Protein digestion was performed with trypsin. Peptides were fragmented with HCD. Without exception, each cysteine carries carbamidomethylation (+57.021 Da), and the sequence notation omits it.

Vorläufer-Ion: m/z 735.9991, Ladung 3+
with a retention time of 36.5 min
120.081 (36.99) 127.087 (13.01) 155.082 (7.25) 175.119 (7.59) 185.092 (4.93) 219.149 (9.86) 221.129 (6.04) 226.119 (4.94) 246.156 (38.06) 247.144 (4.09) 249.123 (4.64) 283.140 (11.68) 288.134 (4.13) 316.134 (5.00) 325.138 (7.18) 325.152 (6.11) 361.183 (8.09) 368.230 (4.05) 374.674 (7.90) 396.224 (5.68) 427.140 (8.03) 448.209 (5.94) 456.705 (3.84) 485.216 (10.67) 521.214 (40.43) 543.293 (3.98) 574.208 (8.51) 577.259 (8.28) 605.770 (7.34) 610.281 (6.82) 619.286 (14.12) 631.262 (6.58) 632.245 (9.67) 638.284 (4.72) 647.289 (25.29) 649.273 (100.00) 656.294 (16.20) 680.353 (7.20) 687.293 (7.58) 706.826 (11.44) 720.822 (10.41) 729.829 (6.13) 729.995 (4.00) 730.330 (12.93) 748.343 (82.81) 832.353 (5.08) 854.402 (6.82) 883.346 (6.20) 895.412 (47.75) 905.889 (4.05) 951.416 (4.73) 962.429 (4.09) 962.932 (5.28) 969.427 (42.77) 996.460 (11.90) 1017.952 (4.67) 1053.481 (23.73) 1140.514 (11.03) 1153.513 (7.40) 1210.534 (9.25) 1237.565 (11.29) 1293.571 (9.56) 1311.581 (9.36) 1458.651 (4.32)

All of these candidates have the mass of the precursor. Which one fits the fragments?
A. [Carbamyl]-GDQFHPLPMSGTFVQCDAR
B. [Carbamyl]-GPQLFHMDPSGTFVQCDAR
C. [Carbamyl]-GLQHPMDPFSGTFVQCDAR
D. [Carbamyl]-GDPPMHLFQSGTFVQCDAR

B ([Carbamyl]-GPQLFHMDPSGTFVQCDAR). Count of matched b and y ions: 21 for A, 26 for B, 21 for C and 21 for D.

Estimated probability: 0.99
Fragment ions: 649.273 = y5; 748.343 = y6; 895.412 = y7; 969.427 = b8; 521.214 = y4; 246.156 = y2; 120.081 = imm F; 647.289 = b12-H2O++; 1053.481 = y9; 656.294 = b12++; 619.286 = y11++; 730.330 = parent-NH3+++; 996.460 = y8; 1237.565 = y11; 1140.514 = y10; 485.216 = b8++; 720.822 = b13-H2O++; 219.149 = internal-FV-CO; 632.245 = y5-NH3; 1293.571 = b12-H2O; 1311.581 = b12; 1210.534 = b11; 577.259 = b10++; 361.183 = y3; 374.674 = y6++; 175.119 = y1; 1153.513 = b10; 605.770 = b11++; 325.138 = y5++; 854.402 = b7; 610.281 = y11-H2O++; 631.262 = y5-H2O; 729.829 = b13++; 221.129 = internal-TF-CO; 448.209 = y7++; 316.134 = y5-H2O++; 226.119 = internal-PQ; 185.092 = internal-PS; 951.416 = b8-H2O; 249.123 = internal-TF; 1458.651 = b13; 247.144 = internal-FV; 729.995 = parent-H2O+++